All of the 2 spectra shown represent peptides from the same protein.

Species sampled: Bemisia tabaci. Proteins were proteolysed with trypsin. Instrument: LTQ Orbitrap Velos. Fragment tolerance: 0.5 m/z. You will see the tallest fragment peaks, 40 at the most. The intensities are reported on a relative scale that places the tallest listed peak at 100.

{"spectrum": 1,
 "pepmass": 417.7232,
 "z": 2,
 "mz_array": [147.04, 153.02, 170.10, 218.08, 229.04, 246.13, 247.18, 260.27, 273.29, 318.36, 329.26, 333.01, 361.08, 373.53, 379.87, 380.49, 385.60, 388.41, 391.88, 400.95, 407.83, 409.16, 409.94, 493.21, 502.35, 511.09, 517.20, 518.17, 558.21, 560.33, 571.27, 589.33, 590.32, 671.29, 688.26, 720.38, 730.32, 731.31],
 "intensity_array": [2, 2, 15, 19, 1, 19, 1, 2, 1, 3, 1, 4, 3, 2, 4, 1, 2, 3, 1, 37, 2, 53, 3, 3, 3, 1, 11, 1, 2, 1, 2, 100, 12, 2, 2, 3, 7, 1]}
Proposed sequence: NMSEILK
How sure: 99%
Marked peaks:
260.27 → y2
502.35 → y4
589.33 → y5
720.38 → y6
246.13 → b2
333.01 → b3
688.26 → b6
571.27 → y5-H2O
671.29 → b6-NH3
218.08 → a2
409.16 → precursor-H2O++
590.32 → y5 iso1

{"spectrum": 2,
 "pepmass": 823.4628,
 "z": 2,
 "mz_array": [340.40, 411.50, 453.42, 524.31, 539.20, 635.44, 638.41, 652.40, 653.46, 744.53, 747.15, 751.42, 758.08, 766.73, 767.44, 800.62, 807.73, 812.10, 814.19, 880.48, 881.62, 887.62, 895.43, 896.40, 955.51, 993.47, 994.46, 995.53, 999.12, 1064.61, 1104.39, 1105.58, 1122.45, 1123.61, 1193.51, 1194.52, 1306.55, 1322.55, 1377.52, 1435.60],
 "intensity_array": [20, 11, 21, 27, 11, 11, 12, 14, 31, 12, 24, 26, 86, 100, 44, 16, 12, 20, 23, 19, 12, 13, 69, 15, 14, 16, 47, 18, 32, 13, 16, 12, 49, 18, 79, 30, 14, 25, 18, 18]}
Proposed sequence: LPLEAQVEIEAIAHI
How sure: 99%
Marked peaks:
340.40 → y3
653.46 → y6
895.43 → y8
994.46 → y9
1122.45 → y10
1322.55 → y12
1435.60 → y13
652.40 → b6
751.42 → b7
880.48 → b8
993.47 → b9
1306.55 → b12
1377.52 → b13
453.42 → y4 or b4
524.31 → y5 or b5
635.44 → b6-NH3 or y6-H2O
758.08 → b14++ or y14-H2O++
766.73 → y7 or y14++
1193.51 → y11 or b11
814.19 → precursor-H2O++
881.62 → b8 iso1
896.40 → y8 iso1
995.53 → y9 iso1
1123.61 → y10 iso1

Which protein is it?
Uncharacterized protein (BEMITA_LOCUS1153, A0A9P0EWB0).

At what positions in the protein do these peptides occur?
NMSEILK (60-66), LPLEAQVEIEAIAHI (114-128).

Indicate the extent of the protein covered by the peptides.
22 of 128 residues (17%).